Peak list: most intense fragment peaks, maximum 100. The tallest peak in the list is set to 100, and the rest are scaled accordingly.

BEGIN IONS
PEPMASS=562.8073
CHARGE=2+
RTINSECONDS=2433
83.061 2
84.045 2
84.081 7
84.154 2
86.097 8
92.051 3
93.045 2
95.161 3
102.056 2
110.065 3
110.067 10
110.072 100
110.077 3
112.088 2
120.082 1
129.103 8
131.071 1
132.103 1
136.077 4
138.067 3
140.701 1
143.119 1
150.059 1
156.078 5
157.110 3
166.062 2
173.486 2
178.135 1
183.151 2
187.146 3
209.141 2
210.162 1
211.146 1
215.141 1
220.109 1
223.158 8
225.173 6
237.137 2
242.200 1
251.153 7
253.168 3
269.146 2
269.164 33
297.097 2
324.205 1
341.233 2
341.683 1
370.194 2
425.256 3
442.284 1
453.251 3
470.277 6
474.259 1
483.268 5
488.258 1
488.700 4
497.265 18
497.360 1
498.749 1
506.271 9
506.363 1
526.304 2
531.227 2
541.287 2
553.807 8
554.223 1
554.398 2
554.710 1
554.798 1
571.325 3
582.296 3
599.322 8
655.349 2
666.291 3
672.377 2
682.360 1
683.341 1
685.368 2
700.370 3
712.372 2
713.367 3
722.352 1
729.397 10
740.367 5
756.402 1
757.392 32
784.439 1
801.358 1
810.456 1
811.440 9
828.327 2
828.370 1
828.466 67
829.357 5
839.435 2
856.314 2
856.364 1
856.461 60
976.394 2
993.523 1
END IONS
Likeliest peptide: RLAEETGVHI
ID confidence: 0.99
Modifications: none
Precursor error: +1.3 ppm
Bonds covered: 7 of 9
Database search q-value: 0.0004
Source protein: N-acetyltaurine hydrolase (PTER, Q96BW5)
Location: 112-121
Organism: Homo sapiens
Measured neutral mass: 1123.600 Da
Order not shown by the fragments: R1-A3
Labelled peaks: 132.103 is y1, 269.164 is y2, 425.256 is y4, 526.304 is y5, 655.349 is y6, 341.233 is b3, 470.277 is b4, 599.322 is b5, 700.370 is b6, 757.392 is b7, 856.461 is b8, 993.523 is b9, 497.265 is b9²⁺, 251.153 is y2-H2O, 253.168 is b2-NH3, 324.205 is b3-NH3, 453.251 is b4-NH3, 582.296 is b5-NH3, 682.360 is b6-H2O, 683.341 is b6-NH3, 341.683 is b6-H2O²⁺, 740.367 is b7-NH3, 370.194 is b7-H2O²⁺, 839.435 is b8-NH3, 488.258 is b9-H2O²⁺, 242.200 is a2, 442.284 is a4, 571.325 is a5, 672.377 is a6, 729.397 is a7, 828.466 is a8, 553.807 is prec-H2O²⁺, 209.141 is VH-CO internal, 237.137 is VH internal, 84.045 is Imm-E-H2O, 86.097 is Imm-L/I, 102.056 is Imm-E, 110.072 is Imm-H, 112.088 is Imm-R-NH3

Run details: Organism of origin: Homo sapiens. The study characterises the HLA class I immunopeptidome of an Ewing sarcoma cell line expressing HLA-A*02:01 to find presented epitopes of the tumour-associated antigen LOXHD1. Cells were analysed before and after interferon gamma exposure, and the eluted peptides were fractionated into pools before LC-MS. Experimental condition: run type: fraction series; strain: SK-N-MC expressing HLA-A*02:01; material: cells; health: Ewing sarcoma; treatment: interferon gamma; dose: 100 IU/mL; time: 24 h; extract: HLA class I peptides (bb7.2 immunoprecipitation); fraction: 7. There was no protease digestion in this experiment. Fragmentation was carried out by HCD, with Orbitrap Fusion as the instrument.